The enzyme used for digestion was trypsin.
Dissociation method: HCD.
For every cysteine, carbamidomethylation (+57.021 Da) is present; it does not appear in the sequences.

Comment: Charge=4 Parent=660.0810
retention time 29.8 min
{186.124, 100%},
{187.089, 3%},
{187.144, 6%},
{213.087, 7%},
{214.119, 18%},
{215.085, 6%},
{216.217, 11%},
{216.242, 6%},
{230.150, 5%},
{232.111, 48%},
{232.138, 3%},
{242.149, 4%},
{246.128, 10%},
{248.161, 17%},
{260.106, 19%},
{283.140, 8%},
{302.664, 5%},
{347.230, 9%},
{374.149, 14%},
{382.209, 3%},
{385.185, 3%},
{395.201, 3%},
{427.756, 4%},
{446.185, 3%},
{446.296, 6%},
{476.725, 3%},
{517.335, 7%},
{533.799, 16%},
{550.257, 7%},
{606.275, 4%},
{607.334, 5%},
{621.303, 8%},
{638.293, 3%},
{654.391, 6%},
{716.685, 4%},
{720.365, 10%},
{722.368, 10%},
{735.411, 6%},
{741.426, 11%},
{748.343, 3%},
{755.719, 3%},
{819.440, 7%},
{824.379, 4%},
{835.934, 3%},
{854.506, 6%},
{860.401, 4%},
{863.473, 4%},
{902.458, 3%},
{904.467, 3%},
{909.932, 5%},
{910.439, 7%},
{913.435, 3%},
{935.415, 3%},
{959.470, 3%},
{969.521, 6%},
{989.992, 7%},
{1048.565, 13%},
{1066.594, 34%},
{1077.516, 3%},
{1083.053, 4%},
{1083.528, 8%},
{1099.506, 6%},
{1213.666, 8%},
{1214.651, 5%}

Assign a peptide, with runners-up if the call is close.
#1 NVCVWGNHSNKQFPDLSHAVVTK | 0.99

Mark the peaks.
ion	m/z
y2	248.161
y3	347.230
y4	446.296
y5	517.335
y6	654.391
y7	741.426
y8	854.506
y8(2+)	427.756
y9	969.521
y10	1066.594
y10(2+)	533.799
y11	1213.666
y11(2+)	607.334
y13(2+)	735.411
y15(2+)	835.934
y16(2+)	904.467
y18(2+)	989.992
y19(2+)	1083.053
y19(3+)	722.368
b2	214.119
b3	374.149
y2-18	230.150
y10-18	1048.565
a2	186.124
int. PD	213.087
int. VC-28	232.111
int. VC	260.106
int. SHAV	395.201
int. CVW	446.185
int. PDLSHA	621.303

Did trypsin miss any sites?
1 found, after K11.

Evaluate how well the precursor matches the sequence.
Theory gives m/z 660.0802; the error is then +1.2 ppm.